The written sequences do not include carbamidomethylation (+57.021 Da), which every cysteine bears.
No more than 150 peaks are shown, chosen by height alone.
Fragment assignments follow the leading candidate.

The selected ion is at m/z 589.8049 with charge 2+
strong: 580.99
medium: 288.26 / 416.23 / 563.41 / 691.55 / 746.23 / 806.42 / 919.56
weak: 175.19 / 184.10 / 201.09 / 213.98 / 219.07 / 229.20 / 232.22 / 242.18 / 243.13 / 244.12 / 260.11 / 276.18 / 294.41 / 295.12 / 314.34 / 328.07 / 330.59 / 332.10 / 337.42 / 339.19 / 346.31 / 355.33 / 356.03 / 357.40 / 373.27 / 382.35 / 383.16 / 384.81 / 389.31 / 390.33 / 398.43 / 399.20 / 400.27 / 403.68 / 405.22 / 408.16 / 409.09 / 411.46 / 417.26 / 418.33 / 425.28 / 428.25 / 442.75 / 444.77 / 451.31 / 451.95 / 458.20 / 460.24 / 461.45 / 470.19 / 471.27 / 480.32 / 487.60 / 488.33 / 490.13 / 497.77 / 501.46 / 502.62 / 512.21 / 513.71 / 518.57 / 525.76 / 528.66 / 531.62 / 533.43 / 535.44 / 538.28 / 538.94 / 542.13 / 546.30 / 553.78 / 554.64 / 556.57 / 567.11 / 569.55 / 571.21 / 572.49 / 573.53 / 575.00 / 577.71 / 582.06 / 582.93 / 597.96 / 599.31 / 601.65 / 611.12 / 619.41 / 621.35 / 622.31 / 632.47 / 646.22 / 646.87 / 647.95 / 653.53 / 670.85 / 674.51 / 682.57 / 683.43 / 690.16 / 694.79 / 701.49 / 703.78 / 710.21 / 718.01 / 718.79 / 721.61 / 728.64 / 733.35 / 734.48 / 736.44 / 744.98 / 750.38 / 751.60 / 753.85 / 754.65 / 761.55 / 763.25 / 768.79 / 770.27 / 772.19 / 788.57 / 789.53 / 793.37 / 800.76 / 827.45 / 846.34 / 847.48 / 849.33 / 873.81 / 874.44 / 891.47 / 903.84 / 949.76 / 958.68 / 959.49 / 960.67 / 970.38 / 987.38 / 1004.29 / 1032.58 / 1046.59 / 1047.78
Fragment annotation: 288.26 [y_2+], 416.23 [y_3+], 563.41 [y_4+], 691.55 [y_5+], 806.42 [y_6+], 919.56 [y_7+], 599.31 [b_5-NH3+], 746.23 [b_6-NH3+], 987.38 [b_8-NH3+], 580.99 [precursor-H2O++], 417.26 [y_3+ iso1]
Peptide call: QMIDQFQLR (secure)
Formula: C51H83N15O15S | Calculated mass: 1177.5914 Da | Mass error: +3.3 ppm | Explained intensity: 65% | Bonds covered: 6 of 8 | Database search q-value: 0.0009 | Stretches of unproven order: Q1-M2, L8-R9

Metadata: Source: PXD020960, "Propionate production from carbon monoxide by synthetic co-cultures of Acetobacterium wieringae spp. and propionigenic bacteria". The study's record names Acetobacterium wieringae and Anaerotignum neopropionicum DSM 3847. Sample details: strain: Acetobacterium wieringae strain JM + Anaerotignum neopropionicum DSM 3847; material: cell pellet; treatment: carbon monoxide with 20 mM acetate; medium: basal medium with 1 mM formate, 0.1 g/L yeast extract, 20 mM acetate, CO/N2/CO2 (50:30:20) headspace; time: day 4; extract: SDS lysate, in-gel trypsin digest; fraction: gel slice 1. Cleavage enzyme: trypsin. Run on LTQ Orbitrap, fragmented with CID. The fragment scans are low resolution (about ±0.5 m/z).